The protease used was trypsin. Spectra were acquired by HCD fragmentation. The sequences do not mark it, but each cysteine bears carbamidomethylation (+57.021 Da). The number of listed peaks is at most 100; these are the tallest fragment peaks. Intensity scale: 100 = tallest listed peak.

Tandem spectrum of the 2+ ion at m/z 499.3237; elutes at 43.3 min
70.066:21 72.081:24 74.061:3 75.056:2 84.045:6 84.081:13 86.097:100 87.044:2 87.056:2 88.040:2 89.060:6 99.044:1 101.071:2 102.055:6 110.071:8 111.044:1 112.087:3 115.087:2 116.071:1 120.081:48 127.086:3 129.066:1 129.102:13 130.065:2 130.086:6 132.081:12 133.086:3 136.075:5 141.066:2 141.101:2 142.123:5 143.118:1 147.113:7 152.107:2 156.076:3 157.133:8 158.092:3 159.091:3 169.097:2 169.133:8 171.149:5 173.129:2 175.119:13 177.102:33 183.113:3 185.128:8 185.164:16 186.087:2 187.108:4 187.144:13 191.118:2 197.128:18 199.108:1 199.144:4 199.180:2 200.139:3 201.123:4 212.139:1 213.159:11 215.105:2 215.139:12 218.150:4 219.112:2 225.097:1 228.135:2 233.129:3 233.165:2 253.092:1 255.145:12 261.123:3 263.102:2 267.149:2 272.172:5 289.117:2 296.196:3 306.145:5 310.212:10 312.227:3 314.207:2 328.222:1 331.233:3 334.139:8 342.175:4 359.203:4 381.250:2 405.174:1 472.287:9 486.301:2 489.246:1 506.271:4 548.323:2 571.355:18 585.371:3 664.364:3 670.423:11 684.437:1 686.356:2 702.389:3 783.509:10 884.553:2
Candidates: {"LTLVVISPR": 0.99}
Mods: none; Elemental formula: C46H84N12O12; Monoisotopic mass: 996.6332 Da; Precursor error: -0.3 ppm; Explained intensity: 53%; Backbone bonds with an ion: 8 of 8; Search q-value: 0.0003; Stretches of unproven order: none
Ions assigned: 175.119: y(1), 272.172: y(2), 359.203: y(3), 472.287: y(4), 571.355: y(5), 670.423: y(6), 783.509: y(7), 884.553: y(8), 215.139: b(2), 328.222: b(3), 158.092: y(1)-NH3, 255.145: y(2)-NH3, 342.175: y(3)-NH3, 228.135: y(4)-NH3++, 197.128: b(2)-H2O, 310.212: b(3)-H2O, 187.144: a(2), 171.149: internal VV-CO, 173.129: internal IS-CO, 183.113: internal IS-H2O, 185.164: internal LV-CO, 199.144: internal VV, 201.123: internal IS, 213.159: internal LV, 296.196: internal TLV-H2O, 312.227: internal LVV, 314.207: internal TLV, 70.066: Imm-P, 72.081: Imm-V, 74.061: Imm-T, 86.097: Imm-L/I, 112.087: Imm-R-NH3